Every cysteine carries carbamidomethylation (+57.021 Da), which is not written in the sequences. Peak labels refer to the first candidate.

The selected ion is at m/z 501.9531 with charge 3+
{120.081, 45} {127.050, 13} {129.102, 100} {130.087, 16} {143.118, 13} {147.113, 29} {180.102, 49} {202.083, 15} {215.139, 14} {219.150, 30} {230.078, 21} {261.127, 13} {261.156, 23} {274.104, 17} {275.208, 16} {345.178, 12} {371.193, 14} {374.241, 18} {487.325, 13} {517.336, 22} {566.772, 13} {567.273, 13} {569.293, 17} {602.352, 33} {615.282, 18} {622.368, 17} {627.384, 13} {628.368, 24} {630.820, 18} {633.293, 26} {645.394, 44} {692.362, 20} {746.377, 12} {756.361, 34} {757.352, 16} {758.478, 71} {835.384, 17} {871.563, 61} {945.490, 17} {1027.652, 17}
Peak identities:
mz,ion
147.113,y1+ +K
275.208,y2+ +K
517.336,y4+ +EL
645.394,y5+ +Q
758.478,y6+ +L
871.563,y7+ +L
1027.652,y9+ +GV
622.368,y11++ +TD
261.127,b2+ +LM(+15.99)
633.293,b6+
746.377,b7+ +L
129.102,y1-H2O+
130.087,y1-NH3+
627.384,y5-H2O+
628.368,y5-NH3+
569.293,b6-CH4SO+
615.282,b6-H2O+
274.104,int TDG
371.193,int LQE
Call: LM(+15.99)TDGVLLQELKK
Chance of being right: 99%
PTMs: oxidation on M2; Chemical formula: C66H118N16O21S; Share of listed intensity explained: 55%; Observed mass: 1502.837 Da; Order not shown by the fragments: L1-M2, T3-D4, G5-V6, E10-L11

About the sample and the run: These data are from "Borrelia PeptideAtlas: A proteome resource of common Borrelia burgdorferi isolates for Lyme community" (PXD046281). The analysed material came from Borreliella burgdorferi. Experimental condition: run type: fraction series; strain: B31-5A4; extract: total proteome, high pH reversed-phase fractionation; fraction: fraction 7.